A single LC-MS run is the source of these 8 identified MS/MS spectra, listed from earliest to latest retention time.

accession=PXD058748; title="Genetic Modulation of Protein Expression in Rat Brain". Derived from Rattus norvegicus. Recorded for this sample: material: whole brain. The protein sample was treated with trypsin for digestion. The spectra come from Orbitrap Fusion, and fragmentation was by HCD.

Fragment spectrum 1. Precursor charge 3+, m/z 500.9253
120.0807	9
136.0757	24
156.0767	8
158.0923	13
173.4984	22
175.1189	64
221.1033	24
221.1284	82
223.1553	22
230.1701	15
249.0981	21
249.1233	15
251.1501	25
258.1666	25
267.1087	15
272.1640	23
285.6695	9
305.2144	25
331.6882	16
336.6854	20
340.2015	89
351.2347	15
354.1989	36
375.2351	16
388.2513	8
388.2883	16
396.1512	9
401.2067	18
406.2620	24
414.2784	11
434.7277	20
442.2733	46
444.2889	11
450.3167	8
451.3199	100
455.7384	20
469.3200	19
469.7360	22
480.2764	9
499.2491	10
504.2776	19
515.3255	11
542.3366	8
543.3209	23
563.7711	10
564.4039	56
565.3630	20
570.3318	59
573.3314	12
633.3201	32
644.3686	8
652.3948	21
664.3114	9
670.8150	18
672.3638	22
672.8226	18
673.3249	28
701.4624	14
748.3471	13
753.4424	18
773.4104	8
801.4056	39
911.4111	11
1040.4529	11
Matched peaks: 175.1189 -> y1, 375.2351 -> y3, 504.2776 -> y4, 633.3201 -> y5, 748.3471 -> y6, 911.4111 -> y7, 1040.4529 -> y8, 434.7277 -> b4²⁺, 499.2491 -> b5²⁺, 563.7711 -> b6²⁺, 158.0923 -> y1-NH3, 573.3314 -> b2-NH3, 136.0757 -> immonium Y, 305.2144 -> cleaved tag
First choice: (tmtpro)-REYDEETVR
Match probability: 99%
Could also be: n/a

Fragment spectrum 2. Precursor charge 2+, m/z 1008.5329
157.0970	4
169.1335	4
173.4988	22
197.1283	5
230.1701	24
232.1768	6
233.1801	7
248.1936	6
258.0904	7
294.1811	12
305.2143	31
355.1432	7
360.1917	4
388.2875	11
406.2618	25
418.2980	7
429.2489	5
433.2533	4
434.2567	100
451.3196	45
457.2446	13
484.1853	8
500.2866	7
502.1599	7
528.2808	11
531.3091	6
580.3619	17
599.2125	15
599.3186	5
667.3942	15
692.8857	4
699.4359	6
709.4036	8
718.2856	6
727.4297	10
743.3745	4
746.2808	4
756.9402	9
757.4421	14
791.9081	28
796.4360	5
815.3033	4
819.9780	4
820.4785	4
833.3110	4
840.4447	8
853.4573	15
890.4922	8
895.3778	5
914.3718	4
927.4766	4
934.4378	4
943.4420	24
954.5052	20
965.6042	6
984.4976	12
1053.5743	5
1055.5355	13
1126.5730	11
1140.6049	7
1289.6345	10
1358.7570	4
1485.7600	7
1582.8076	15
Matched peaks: 451.3196 -> y1, 580.3619 -> y2, 709.4036 -> y3, 840.4447 -> y4, 927.4766 -> y5, 984.4976 -> y6, 1055.5355 -> y7, 1126.5730 -> y8, 1289.6345 -> y9, 1485.7600 -> y11, 743.3745 -> y11²⁺, 1582.8076 -> y12, 791.9081 -> y12²⁺, 434.2567 -> b1, 531.3091 -> b2, 727.4297 -> b4, 890.4922 -> b5, 406.2618 -> a1, 699.4359 -> a4, 169.1335 -> int(PV-CO), 197.1283 -> int(PV), 294.1811 -> int(PPV), 360.1917 -> int(PVY), 457.2446 -> int(PPVY), 528.2808 -> int(PPVYA), 599.3186 -> int(PPVYAA), 305.2143 -> cleaved tag
First choice: (tmtpro)-EPPVYAAGSMEEK(tmtpro)
Match probability: 99%
Could also be: n/a

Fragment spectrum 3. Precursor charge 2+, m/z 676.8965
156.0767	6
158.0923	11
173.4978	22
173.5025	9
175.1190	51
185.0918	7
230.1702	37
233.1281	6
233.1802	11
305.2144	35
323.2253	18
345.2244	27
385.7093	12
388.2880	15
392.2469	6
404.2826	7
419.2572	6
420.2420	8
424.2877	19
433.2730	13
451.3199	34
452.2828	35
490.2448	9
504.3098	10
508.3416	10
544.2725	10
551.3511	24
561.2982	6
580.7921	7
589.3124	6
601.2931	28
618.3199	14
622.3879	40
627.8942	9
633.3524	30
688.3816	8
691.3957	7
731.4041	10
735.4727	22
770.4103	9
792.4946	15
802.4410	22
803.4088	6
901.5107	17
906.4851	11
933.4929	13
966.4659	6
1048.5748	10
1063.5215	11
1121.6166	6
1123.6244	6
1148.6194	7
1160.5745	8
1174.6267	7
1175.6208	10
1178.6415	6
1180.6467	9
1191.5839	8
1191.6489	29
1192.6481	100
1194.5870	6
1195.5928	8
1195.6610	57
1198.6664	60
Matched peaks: 175.1190 -> y1, 561.2982 -> y5, 618.3199 -> y6, 731.4041 -> y7, 802.4410 -> y8, 901.5107 -> y9, 452.2828 -> b1, 551.3511 -> b2, 622.3879 -> b3, 735.4727 -> b4, 792.4946 -> b5, 158.0923 -> y1-NH3, 544.2725 -> y5-NH3, 601.2931 -> y6-NH3, 424.2877 -> a1, 305.2144 -> cleaved tag
First choice: (tmtpro)-FVAIGPSTTR
Match probability: 99%
Could also be: n/a

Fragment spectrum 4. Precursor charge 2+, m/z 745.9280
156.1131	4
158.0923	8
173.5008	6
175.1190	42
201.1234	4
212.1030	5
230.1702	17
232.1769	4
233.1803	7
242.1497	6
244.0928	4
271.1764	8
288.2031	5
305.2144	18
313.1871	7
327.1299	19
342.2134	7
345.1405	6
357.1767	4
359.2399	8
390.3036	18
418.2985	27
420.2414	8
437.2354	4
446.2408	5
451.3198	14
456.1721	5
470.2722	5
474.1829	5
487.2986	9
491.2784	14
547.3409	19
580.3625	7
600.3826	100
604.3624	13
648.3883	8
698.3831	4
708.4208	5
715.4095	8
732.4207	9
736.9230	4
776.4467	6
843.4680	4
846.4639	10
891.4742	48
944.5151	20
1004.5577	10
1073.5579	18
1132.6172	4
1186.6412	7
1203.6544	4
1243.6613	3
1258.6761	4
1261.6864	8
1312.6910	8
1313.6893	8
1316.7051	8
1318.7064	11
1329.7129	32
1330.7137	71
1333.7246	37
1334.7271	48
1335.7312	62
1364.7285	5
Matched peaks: 175.1190 -> y1, 288.2031 -> y2, 359.2399 -> y3, 487.2986 -> y4, 600.3826 -> y5, 715.4095 -> y6, 843.4680 -> y7, 944.5151 -> y8, 1073.5579 -> y9, 418.2985 -> b1, 547.3409 -> b2, 648.3883 -> b3, 776.4467 -> b4, 891.4742 -> b5, 1004.5577 -> b6, 1132.6172 -> b7, 1203.6544 -> b8, 158.0923 -> y1-NH3, 271.1764 -> y2-NH3, 342.2134 -> y3-NH3, 470.2722 -> y4-NH3, 698.3831 -> y6-NH3, 390.3036 -> a1, 736.9230 -> prec-H2O²⁺, 242.1497 -> int(IQ), 244.0928 -> int(QD), 313.1871 -> int(IQA), 327.1299 -> int(TQD-H2O), 345.1405 -> int(TQD), 357.1767 -> int(QDI), 474.1829 -> int(ETQD), 305.2144 -> cleaved tag
First choice: (tmtpro)-IETQDIQALR
Match probability: 99%
Could also be: n/a
Apparently also in the isolation window: (tmtpro)-DAIQNPNDIQLQEK(tmtpro), 3+, precursor 745.41. Ions: 451.3198 -> y1, 491.2784 -> b2, 580.3625 -> y2, 604.3624 -> b3, 708.4208 -> y3, 732.4207 -> b4, 846.4639 -> b5

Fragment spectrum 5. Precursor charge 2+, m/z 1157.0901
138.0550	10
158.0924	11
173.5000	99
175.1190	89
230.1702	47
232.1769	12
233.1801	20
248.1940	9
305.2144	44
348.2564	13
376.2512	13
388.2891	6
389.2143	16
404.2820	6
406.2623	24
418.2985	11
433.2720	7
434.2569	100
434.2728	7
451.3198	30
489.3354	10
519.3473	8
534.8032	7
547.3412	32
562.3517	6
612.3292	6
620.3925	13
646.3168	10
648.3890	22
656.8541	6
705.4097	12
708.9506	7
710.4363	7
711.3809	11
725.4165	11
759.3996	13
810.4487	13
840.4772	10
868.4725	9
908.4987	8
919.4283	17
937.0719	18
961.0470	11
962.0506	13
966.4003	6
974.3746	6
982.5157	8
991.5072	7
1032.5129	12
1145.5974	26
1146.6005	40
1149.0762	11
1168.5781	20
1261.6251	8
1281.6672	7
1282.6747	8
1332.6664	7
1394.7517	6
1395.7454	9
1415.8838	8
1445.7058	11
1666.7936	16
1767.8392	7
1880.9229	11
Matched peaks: 175.1190 -> y1, 389.2143 -> y3, 646.3168 -> y5, 759.3996 -> y6, 919.4283 -> y7, 1032.5129 -> y8, 1145.5974 -> y9, 1445.7058 -> y12, 434.2569 -> b1, 547.3412 -> b2, 648.3890 -> b3, 705.4097 -> b4, 868.4725 -> b5, 982.5157 -> b6, 1168.5781 -> b8, 1281.6672 -> b9, 1394.7517 -> b10, 158.0924 -> y1-NH3, 406.2623 -> a1, 519.3473 -> a2, 620.3925 -> a3, 840.4772 -> a5, 305.2144 -> cleaved tag, 1282.6747 -> b9+i, 1395.7454 -> b10+i
First choice: (tmtpro)-ELTGYNADLIC(cam)LQEVDR
Match probability: 99%
Could also be: n/a

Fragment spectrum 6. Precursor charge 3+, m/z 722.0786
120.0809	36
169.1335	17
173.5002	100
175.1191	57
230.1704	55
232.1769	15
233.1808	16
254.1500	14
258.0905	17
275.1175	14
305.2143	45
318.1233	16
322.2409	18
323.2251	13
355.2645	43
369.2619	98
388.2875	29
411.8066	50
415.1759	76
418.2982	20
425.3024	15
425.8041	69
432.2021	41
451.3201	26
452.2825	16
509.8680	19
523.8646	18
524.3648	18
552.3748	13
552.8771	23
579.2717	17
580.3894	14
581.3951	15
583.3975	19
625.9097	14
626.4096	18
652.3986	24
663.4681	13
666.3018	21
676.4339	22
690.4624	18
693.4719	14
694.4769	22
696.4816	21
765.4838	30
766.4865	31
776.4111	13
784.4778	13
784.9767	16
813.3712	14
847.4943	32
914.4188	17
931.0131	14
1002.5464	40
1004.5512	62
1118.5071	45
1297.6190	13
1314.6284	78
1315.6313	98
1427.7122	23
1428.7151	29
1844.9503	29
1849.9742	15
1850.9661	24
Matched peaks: 175.1191 -> y1, 432.2021 -> y3, 579.2717 -> y4, 666.3018 -> y5, 813.3712 -> y6, 914.4188 -> y7, 1118.5071 -> y9, 1314.6284 -> y11, 1427.7122 -> y12, 369.2619 -> b1²⁺, 425.8041 -> b2²⁺, 523.8646 -> b4²⁺, 552.3748 -> b5²⁺, 625.9097 -> b6²⁺, 676.4339 -> b7²⁺, 318.1233 -> y2-NH3, 415.1759 -> y3-NH3, 784.4778 -> b9-H2O²⁺, 784.9767 -> b9-NH3²⁺, 254.1500 -> int(PVG), 120.0809 -> immonium F, 305.2143 -> cleaved tag, 524.3648 -> b4²⁺+i, 626.4096 -> b6²⁺+i, 1315.6313 -> y11+i, 1428.7151 -> y12+i
First choice: (tmtpro)-K(tmtpro)LPVGFTFSFPC(cam)R
Match probability: 99%
Could also be: n/a

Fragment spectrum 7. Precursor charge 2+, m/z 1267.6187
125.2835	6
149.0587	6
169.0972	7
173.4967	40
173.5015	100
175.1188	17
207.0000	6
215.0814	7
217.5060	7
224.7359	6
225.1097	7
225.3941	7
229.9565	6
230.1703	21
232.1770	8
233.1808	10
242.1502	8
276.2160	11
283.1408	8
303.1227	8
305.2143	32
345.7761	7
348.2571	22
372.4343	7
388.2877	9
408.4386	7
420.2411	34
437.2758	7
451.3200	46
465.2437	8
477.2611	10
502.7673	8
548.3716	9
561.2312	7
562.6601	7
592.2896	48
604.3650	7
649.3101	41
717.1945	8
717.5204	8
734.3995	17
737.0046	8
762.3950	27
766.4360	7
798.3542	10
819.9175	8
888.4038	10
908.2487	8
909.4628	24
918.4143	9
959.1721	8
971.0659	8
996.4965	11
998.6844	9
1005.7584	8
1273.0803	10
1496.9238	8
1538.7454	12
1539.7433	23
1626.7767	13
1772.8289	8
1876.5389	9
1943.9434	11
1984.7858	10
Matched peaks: 175.1188 -> y1, 1538.7454 -> y15, 1772.8289 -> y17, 420.2411 -> b1, 477.2611 -> b2, 592.2896 -> b3, 649.3101 -> b4, 762.3950 -> b5, 909.4628 -> b6, 996.4965 -> b7, 734.3995 -> a5, 242.1502 -> int(GAI), 283.1408 -> int(PGGA), 305.2143 -> cleaved tag
First choice: (tmtpro)-DGDGIFSPGGAISNMYSIMAAR
Match probability: 90%
Could also be: n/a

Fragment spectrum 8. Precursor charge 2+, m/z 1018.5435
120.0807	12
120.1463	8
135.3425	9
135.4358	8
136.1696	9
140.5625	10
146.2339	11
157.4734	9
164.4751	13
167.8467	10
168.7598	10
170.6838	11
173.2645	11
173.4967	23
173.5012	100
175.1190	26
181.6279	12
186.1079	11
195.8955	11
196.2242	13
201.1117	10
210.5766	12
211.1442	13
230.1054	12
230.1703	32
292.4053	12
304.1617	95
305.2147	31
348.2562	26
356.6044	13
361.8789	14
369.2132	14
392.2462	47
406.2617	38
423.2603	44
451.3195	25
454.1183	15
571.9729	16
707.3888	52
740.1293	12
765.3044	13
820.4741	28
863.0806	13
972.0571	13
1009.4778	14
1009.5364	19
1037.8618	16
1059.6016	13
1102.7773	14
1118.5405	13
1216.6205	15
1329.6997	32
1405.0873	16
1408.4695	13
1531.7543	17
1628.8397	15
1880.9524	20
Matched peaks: 175.1190 -> y1, 304.1617 -> y2, 1216.6205 -> y11, 1329.6997 -> y12, 1531.7543 -> y14, 406.2617 -> b1, 707.3888 -> b4, 820.4741 -> b5, 1059.6016 -> b8-H2O, 1009.5364 -> prec-H2O²⁺, 305.2147 -> cleaved tag
First choice: (tmtpro)-TVSDIVSALLNAEDER
Match probability: 90%
Could also be: n/a